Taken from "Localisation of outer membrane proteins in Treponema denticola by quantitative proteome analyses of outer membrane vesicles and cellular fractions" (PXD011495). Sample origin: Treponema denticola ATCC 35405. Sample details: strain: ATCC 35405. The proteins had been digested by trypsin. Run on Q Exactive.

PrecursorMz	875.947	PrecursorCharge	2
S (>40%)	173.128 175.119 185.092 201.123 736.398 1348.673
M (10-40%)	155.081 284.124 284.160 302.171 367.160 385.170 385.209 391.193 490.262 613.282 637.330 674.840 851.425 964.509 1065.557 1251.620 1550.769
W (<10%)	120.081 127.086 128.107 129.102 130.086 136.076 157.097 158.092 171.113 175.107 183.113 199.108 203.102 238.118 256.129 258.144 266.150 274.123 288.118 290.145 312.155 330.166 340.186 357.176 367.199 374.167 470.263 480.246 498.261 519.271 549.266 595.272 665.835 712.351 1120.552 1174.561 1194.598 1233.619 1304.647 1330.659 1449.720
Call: TVTTPGETIDVFVTDR
Probability correct: 0.99
Other candidates: nothing close
Modifications: none | Intensity explained: 88% | Bond coverage: 14 of 15 | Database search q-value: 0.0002 | From protein: Citrate lyase alpha chain (citF, Q73M78) | Protein's organism: Treponema denticola | Observed mass: 1749.879 Da | Order not fixed by the main ion series: T1-V2
Labelled peaks: imm F at 120.081 | internal-PG-CO at 127.086 | internal-PG at 155.081 | y1-NH3 at 158.092 | internal-TP-CO at 171.113 | a2 at 173.128 | internal-TT-CO at 175.107 | y1 at 175.119 | b2-H2O at 183.113 | internal-TT-H2O at 185.092 | internal-TP at 199.108 | b2 at 201.123 | internal-TT at 203.102 | internal-TPG-H2O at 238.118 | internal-TPG at 256.129 | internal-PGE at 284.124 | b3-H2O at 284.160 | internal-GET at 288.118 | y2 at 290.145 | b3 at 302.171 | internal-TID-H2O at 312.155 | internal-TID at 330.166 | internal-TTPG at 357.176 | y3-NH3 at 374.167 | internal-TPGE at 385.170 | b4-H2O at 385.209 | y3 at 391.193 | y4 at 490.262 | internal-PGETID at 613.282 | y5 at 637.330 | y12-H2O++ at 665.835 | y12++ at 674.840 | y6 at 736.398 | y7 at 851.425 | y8 at 964.509 | y9 at 1065.557 | y10 at 1194.598 | y11-H2O at 1233.619 | y11 at 1251.620 | y12-H2O at 1330.659 | y12 at 1348.673 | y13 at 1449.720 | y14 at 1550.769